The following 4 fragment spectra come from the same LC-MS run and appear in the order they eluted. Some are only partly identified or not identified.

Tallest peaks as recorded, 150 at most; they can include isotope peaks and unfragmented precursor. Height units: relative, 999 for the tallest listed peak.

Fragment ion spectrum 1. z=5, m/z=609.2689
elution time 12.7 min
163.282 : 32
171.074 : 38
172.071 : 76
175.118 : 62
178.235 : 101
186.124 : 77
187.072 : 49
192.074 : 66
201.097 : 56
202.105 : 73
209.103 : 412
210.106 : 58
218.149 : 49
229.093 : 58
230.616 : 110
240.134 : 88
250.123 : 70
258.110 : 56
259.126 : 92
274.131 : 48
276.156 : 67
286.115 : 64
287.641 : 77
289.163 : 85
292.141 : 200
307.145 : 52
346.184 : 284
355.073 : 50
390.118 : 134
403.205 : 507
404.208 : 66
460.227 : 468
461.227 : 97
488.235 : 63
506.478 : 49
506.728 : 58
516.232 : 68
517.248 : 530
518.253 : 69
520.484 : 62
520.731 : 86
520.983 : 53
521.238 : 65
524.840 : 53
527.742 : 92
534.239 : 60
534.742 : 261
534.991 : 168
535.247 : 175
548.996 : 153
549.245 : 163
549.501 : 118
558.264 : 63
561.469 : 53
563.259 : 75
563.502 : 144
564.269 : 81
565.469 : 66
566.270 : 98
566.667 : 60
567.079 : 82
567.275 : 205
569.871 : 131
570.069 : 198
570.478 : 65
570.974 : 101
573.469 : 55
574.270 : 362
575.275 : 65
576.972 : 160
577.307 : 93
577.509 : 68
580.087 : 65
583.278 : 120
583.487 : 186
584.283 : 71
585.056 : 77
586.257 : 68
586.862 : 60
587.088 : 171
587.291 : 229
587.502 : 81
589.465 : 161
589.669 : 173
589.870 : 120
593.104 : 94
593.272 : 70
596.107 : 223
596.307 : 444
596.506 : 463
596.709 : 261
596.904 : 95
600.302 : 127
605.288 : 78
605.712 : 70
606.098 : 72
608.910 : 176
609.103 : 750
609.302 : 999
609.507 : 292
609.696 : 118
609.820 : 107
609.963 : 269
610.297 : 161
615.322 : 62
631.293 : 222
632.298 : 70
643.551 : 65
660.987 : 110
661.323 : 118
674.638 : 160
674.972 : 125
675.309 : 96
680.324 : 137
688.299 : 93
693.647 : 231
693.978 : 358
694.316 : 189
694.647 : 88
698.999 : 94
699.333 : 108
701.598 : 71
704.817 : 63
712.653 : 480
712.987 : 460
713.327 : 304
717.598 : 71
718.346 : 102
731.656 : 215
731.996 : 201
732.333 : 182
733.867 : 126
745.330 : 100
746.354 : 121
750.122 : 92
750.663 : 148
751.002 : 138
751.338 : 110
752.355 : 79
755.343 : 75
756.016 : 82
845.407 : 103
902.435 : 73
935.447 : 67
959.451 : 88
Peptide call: AHT[Phospho]PTPGIYMGRPTHSGGGGGGGGGGGGGGGGGGGR 85%
Chemical formula: C119H185N46O45PS
Intensity explained: 23%
Bonds covered: 11 of 35
Protein: Transformer-2 protein homolog alpha (Tra2a, Q6PFR5)
Protein positions: 198-233
Matched peaks:
- y1, 175.118
- y3, 289.163
- y4, 346.184
- y5, 403.205
- y5 2+, 202.105
- y6, 460.227
- y6 2+, 230.616
- y7, 517.248
- y7 2+, 259.126
- y8, 574.270
- y8 2+, 287.641
- y9, 631.293
- y11, 745.330
- b2, 209.103
- b3, 390.118
- b3-H3PO4, 292.141
- b6-H3PO4, 587.291
- prec-H3PO4 5+, 589.669
- internal-GGG, 172.071
- internal-GGGG, 229.093
- b2 M+1, 210.106
- y5 M+1, 404.208
- y6 M+1, 461.227
- y7 M+1, 518.253
- y8 M+1, 575.275
- prec-H3PO4 5+ M+1, 589.870
- y9 M+1, 632.298

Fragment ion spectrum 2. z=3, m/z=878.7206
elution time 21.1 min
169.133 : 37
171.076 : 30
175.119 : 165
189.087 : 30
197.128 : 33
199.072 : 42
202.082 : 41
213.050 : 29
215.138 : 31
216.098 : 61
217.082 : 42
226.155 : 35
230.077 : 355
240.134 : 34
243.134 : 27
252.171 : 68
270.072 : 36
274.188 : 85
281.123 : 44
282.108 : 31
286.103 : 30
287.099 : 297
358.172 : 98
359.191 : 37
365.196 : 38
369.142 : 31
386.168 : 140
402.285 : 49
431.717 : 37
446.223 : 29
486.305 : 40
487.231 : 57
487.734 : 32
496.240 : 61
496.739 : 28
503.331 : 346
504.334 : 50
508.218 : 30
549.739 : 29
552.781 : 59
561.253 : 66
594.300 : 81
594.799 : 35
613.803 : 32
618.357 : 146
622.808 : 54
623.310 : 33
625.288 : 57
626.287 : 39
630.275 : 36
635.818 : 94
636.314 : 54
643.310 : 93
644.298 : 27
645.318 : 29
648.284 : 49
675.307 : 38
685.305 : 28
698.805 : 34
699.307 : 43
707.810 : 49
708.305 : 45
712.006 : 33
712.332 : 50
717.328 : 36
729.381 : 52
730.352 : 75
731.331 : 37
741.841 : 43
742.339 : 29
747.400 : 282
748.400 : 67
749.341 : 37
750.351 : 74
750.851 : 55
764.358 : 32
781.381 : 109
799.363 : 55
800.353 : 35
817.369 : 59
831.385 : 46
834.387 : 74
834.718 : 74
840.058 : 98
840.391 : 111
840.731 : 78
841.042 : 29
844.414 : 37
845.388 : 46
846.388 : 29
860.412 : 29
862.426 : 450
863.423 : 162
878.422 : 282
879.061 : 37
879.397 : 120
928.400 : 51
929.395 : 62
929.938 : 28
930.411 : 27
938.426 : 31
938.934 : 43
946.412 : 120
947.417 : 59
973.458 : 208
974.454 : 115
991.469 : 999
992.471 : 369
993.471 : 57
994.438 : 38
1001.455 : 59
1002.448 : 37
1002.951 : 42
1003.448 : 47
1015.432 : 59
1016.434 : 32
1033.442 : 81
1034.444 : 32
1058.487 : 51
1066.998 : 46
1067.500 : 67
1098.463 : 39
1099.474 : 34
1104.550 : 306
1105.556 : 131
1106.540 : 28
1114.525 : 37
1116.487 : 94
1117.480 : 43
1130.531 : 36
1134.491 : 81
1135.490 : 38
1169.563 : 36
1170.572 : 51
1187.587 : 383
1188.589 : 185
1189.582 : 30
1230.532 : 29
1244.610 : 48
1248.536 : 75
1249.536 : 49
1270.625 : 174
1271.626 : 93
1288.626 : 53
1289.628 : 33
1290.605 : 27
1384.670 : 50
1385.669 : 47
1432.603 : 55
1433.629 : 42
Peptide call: NDGVKESSESTNTT[Phospho]IEDEDTKVR 90%; or NDGVKESSESTNT[Phospho]TIEDEDTKVR 10%
Chemical formula: C101H169N30O50P
Intensity explained: 64%
Bonds covered: 18 of 22
Protein: Calcium/calmodulin-dependent protein kinase type II subunit alpha (Camk2a, P11798)
Protein positions: 324-346
Matched peaks, assuming the first:
- y1, 175.119
- y2, 274.188
- y3, 402.285
- y4, 503.331
- y4 2+, 252.171
- y5, 618.357
- y6, 747.400
- y7, 862.426
- y7 2+, 431.717
- y8, 991.469
- y8 2+, 496.240
- y9, 1104.550
- y9 2+, 552.781
- b2, 230.077
- b3, 287.099
- b4, 386.168
- b6, 643.310
- b8, 817.369
- b9, 946.412
- b10, 1033.442
- b11, 1134.491
- b12, 1248.536
- y4-NH3, 486.305
- y6-H2O 2+, 365.196
- y7-H2O, 844.414
- y8-H2O, 973.458
- y8-H2O 2+, 487.231
- y10-H3PO4, 1187.587
- y10-H3PO4 2+, 594.300
- y11-NH3 2+, 685.305
- y15-H3PO4 2+, 860.412
- b2-NH3, 213.050
- b3-NH3, 270.072
- b4-NH3, 369.142
- b6-H2O, 625.288
- b7-H2O, 712.332
- b8-H2O, 799.363
- b9-H2O, 928.400
- b10-H2O, 1015.432
- b10-H2O 2+, 508.218
- b11-H2O, 1116.487
- a2, 202.082
- a4, 358.172
- internal-ST-H2O, 171.076
- internal-ST, 189.087
- internal-ES-H2O, 199.072
- internal-IE-CO, 215.138
- internal-TN, 216.098
- internal-ES, 217.082
- internal-IE, 243.134
- y8-H2O 2+ M+1, 487.734
- y8 2+ M+1, 496.739
- y4 M+1, 504.334
- y10-H3PO4 2+ M+1, 594.799
- b6-H2O M+1, 626.287
- y6 M+1, 748.400
- y7 M+1, 863.423
- b9 M+1, 947.417
- y8-H2O M+1, 974.454
- y8 M+1, 992.471
- y8 M+2, 993.471
- b10-H2O M+1, 1016.434
- b10 M+1, 1034.444
- y9 M+1, 1105.556
- b11 M+1, 1135.490
- y10-H3PO4 M+1, 1188.589
- b12 M+1, 1249.536

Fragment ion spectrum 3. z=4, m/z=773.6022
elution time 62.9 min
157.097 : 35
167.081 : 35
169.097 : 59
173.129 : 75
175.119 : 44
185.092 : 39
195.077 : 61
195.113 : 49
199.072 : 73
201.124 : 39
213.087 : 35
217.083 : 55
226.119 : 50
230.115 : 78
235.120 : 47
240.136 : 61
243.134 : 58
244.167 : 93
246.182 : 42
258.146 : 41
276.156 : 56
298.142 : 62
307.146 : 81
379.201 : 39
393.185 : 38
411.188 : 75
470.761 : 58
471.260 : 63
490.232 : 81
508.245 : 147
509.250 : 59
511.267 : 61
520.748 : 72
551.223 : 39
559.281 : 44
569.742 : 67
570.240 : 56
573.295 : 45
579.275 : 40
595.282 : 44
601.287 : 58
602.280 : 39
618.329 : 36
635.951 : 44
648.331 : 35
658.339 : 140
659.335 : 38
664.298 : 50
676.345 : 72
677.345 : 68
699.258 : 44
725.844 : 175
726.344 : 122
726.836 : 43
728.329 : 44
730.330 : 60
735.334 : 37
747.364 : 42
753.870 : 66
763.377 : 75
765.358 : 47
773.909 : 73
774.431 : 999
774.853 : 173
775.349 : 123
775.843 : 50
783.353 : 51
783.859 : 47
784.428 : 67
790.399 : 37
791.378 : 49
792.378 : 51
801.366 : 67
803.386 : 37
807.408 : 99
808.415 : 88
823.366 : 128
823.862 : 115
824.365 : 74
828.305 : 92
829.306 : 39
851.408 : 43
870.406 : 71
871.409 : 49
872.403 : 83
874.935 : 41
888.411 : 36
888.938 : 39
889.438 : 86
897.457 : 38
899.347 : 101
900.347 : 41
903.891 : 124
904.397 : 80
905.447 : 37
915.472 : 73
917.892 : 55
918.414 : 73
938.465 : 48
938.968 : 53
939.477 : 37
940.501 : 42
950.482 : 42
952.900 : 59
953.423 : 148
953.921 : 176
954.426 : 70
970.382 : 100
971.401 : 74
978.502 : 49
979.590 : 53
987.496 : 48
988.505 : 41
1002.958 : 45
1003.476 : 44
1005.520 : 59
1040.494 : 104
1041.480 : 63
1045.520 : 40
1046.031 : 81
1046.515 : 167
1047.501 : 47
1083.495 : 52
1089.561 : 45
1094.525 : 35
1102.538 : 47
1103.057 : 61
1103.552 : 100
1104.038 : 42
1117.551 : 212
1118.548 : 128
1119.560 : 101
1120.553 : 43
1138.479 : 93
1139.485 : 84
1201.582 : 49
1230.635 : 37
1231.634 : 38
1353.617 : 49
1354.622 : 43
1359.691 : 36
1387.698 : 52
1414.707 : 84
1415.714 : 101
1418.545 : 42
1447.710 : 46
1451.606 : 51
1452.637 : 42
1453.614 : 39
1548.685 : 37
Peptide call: KTPQSLEMMAIESPPPSEPAAAEC[Carbamidomethyl]QS[Phospho]PK 90%
Chemical formula: C127H208N33O48PS3
Intensity explained: 33%
Bonds covered: 14 of 27
Protein: Caskin-1 (Caskin1, Q6P9K8)
Protein positions: 625-652
Matched peaks:
- y2, 244.167
- y5, 699.258
- y6, 828.305
- y7, 899.347
- y8, 970.382
- y10, 1138.479
- y10 2+, 569.742
- y13, 1451.606
- y15 2+, 823.366
- b7, 784.428
- b8, 915.472
- b9, 1046.515
- b10, 1117.551
- b10 2+, 559.281
- b11, 1230.635
- b12, 1359.691
- y3-H3PO4 2+, 157.097
- y5-H3PO4, 601.287
- y6-H3PO4, 730.330
- y7-H3PO4, 801.366
- y8-H3PO4, 872.403
- y10-H3PO4, 1040.494
- y10-H3PO4 2+, 520.748
- y13-H3PO4, 1353.617
- y14-H3PO4 2+, 725.844
- b8-H2O, 897.457
- b14-H2O 2+, 763.377
- a10, 1089.561
- internal-PAA, 240.136
- internal-EPA, 298.142
- internal-SPPP, 379.201
- internal-PPPSE, 508.245
- internal-PPPSE M+1, 509.250
- y10 2+ M+1, 570.240
- y14-H3PO4 2+ M+1, 726.344
- y15 2+ M+1, 823.862
- y15 2+ M+2, 824.365
- y6 M+1, 829.306
- y7 M+1, 900.347
- b10 M+1, 1118.548
- b10 M+2, 1119.560
- b10 M+3, 1120.553
- y10 M+1, 1139.485
- b11 M+1, 1231.634
- y13-H3PO4 M+1, 1354.622

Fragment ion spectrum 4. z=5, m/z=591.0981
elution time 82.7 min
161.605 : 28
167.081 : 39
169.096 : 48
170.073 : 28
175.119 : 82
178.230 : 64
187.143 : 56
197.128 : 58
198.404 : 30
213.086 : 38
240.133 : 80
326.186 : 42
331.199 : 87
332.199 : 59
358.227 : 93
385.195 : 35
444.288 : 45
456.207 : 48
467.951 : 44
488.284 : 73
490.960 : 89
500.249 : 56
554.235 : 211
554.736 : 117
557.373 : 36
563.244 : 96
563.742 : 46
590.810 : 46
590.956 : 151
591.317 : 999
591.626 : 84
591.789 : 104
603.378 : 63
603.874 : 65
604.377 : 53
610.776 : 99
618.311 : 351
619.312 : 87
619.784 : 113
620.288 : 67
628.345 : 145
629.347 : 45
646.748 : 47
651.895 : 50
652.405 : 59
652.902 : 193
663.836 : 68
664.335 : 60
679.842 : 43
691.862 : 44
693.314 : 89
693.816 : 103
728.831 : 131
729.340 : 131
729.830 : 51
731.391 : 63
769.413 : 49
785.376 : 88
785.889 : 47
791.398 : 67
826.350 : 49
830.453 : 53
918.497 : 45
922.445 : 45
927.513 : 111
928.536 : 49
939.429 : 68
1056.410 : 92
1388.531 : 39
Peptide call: RRGSGS[Phospho]VDETLFALPAASEPVIPSSAEK 40%; or RRGS[Phospho]GSVDETLFALPAASEPVIPSSAEK 35%; or RRGSGSVDET[Phospho]LFALPAASEPVIPSSAEK 15%
Protein: Reticulon-4 (Rtn4, Q99P72)
Protein positions: 162-189
Matched peaks, assuming the first:
- y6, 618.311
- y7, 731.391
- y8, 830.453
- y9, 927.513
- y14 2+, 691.862
- b10 2+, 563.244
- b11 2+, 619.784
- b12 2+, 693.314
- b13 2+, 728.831
- b14 2+, 785.376
- b10-H2O 2+, 554.235
- b11-H2O 2+, 610.776
- b13-H3PO4 2+, 679.842
- internal-PAA, 240.133
- internal-LFA, 332.199
- internal-PAASE, 456.207
- b10-H2O 2+ M+1, 554.736
- b10 2+ M+1, 563.742
- y6 M+1, 619.312
- b11 2+ M+1, 620.288
- b12 2+ M+1, 693.816

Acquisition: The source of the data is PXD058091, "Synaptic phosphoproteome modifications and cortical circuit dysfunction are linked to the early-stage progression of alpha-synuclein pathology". Sample from Mus musculus. Recorded for this sample: strain: C57; material: sensorimotor cortex homogenate; treatment: alpha-synuclein preformed fibrils; time: 3 months post-injection; extract: phosphopeptide enrichment (PolyMAC). Protease: trypsin. Instrument: Orbitrap Fusion Lumos (fragmentation by HCD).